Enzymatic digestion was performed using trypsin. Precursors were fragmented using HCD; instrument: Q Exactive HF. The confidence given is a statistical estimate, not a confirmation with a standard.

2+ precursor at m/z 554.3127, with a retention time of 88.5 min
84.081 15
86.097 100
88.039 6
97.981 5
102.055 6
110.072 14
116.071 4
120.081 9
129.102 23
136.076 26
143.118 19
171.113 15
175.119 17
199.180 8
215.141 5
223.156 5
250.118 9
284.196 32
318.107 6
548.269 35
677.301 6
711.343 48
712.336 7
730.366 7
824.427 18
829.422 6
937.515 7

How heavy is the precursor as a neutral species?
1106.611 Da, which is the difference m/z − 1.00728 multiplied by 2.

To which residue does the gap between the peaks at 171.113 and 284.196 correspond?
A difference of 113.083 is observed; it matches leucine or isoleucine (L/I), residue mass 113.084.

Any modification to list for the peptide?
Modifications to report: none.

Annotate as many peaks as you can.
imm. L/I (86.097), y6 (711.343), y5 (548.269), b3 (284.196), imm. Y (136.076), a2 (143.118), y7 (824.427), y1 (175.119), b2 (171.113), y8 (937.515)

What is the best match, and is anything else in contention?
GILIYTGQSR
Confidence: confident, 99%

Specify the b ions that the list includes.
b2 and b3.